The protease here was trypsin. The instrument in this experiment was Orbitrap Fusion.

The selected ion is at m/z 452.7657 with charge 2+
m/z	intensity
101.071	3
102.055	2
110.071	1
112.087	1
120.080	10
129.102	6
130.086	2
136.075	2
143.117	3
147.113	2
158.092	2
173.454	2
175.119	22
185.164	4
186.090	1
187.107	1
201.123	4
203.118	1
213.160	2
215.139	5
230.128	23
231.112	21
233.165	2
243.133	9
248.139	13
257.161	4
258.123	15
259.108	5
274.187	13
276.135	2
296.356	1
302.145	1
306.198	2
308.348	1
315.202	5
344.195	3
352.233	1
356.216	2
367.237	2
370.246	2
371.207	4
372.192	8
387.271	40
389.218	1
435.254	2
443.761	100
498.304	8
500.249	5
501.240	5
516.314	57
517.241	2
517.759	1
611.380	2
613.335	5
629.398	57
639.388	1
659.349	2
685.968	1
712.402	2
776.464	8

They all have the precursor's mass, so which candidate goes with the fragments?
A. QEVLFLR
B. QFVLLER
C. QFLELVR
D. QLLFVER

QFLELVR, listed as C. In terms of matched b and y ions, the counts are 2 for A, 5 for B, 9 for C and 2 for D.

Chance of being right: 0.99
Matched peaks: 175.119 y1, 274.187 y2, 387.271 y3, 516.314 y4, 629.398 y5, 315.202 y5++, 776.464 y6, 276.135 b2, 389.218 b3, 158.092 y1-NH3, 257.161 y2-NH3, 370.246 y3-NH3, 498.304 y4-H2O, 306.198 y5-H2O++, 258.123 b2-H2O, 259.108 b2-NH3, 371.207 b3-H2O, 372.192 b3-NH3, 500.249 b4-H2O, 613.335 b5-H2O, 712.402 b6-H2O, 101.071 a1, 248.139 a2, 443.761 parent-H2O++, 185.164 int(LV-CO), 213.160 int(LV), 215.139 int(LE-CO), 243.133 int(LE), 356.216 int(LEL), 102.055 E immonium, 112.087 R-NH3 immonium, 120.080 F immonium